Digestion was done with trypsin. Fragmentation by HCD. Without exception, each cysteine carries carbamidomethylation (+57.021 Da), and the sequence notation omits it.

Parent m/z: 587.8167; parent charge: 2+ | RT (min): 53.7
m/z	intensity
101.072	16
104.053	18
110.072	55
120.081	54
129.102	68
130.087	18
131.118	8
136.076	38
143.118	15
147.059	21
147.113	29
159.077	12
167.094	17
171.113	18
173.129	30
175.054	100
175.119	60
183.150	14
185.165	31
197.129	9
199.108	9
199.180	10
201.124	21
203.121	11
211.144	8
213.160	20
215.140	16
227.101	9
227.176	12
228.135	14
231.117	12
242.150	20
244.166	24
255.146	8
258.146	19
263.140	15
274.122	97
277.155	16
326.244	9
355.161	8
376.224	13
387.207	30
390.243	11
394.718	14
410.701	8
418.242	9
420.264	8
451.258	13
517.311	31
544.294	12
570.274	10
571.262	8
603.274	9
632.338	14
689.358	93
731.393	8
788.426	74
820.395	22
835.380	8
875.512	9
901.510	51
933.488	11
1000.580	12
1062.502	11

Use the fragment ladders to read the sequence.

The precursor at m/z 587.8167 with charge 2+ has a neutral mass of 1173.619 Da.

y series (read from the C-terminus; start 19.018, water plus a proton):
y1 175.119: +156.101 = R
y3 418.242: +243.123 = perhaps D + K, or R + S (order unknown)
y4 517.311: +99.069 = V
y5 632.338: +115.027 = D
y6 689.358: +57.020 = G
y7 788.426: +99.068 = V
y8 901.510: +113.084 = L/I
y9 1000.580: +99.070 = V
Whole peptide (MH+) minus the last y ion: 174.05 = perhaps S + S

Take a proton (1.007) as the start and read the b series from the N-terminus:
b? 175.054: +174.047 = perhaps S + S
b? 274.122: +99.068 = V
b? 387.207: +113.085 = L/I

Putting the steps together: [174.047 Da]VLVGDV[243.123 Da]R. This is not a full sequence. L = Leu or Ile.

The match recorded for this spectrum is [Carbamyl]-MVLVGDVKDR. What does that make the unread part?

Gap 174.047 -> [Carbamyl]-M (174.046)
Gap 243.123 -> KD (243.122)
The whole peptide comes to 1173.618 Da, against 1173.619 measured.

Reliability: confident
Interpreted peaks: 104.053 = M immonium | 147.059 = a_1 | 175.054 = b_1 | 175.119 = y_1 | 185.165 = int. VL-CO | 213.160 = int. VL | 274.122 = b_2 | 387.207 = b_3 | 394.718 = y_7^2 | 418.242 = y_3 | 451.258 = y_8^2 | 517.311 = y_4 | 632.338 = y_5 | 689.358 = y_6 | 788.426 = y_7 | 901.510 = y_8 | 1000.580 = y_9